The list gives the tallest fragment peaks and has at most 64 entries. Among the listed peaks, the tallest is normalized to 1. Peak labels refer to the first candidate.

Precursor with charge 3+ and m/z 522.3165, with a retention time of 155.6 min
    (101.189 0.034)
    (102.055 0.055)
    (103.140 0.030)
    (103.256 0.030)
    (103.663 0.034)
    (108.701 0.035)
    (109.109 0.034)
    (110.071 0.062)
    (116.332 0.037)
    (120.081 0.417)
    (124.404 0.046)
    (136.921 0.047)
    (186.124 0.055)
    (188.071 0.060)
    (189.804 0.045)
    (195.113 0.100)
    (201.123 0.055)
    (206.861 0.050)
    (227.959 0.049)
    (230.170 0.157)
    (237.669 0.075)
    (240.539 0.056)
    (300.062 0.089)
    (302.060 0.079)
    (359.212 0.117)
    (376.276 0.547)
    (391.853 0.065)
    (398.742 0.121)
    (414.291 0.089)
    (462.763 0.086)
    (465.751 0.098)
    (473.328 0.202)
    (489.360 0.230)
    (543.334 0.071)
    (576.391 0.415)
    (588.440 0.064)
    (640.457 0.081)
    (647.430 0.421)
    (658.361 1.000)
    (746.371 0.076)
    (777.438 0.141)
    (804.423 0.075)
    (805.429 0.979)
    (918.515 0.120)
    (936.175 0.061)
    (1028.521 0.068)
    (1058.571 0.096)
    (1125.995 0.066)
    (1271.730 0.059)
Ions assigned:
mz,ion
102.055,imm. E
120.081,imm. F
201.123,int(SL)
230.170,whole tag
376.276,y1
414.291,b2
489.360,y2
543.334,b3
576.391,y3
647.430,y4
658.361,b4
777.438,a5
805.429,b5
918.515,b6
1058.571,b8-H2O
Peptide matches: {"[TMT6plex]-ALEDFLASLK[TMT6plex]": "secure, 99%"}
Modified residues: a TMT 6/10/11-plex tag on the N-terminus and a TMT 6/10/11-plex tag on K10; Elemental formula: C67[13C]8H123N13[15N]2O20; Monoisotopic mass: 1563.9278 Da; Error: -0.1 ppm; Intensity explained: 68%; Bonds covered: 8 of 9; From protein: Spectrin repeat containing nuclear envelope protein 2 (SYNE2, A0ABI7ZTI8); Location: 1330-1339; Species: Felis catus; Neutral mass: 1563.928 Da; Order taken from the database: A1-L2

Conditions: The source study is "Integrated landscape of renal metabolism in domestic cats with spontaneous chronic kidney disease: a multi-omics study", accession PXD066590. Taxonomy: Felis catus. Conditions of this sample: material: kidney medulla. The sample was digested using trypsin. For these measurements the instrument was Orbitrap Fusion Lumos.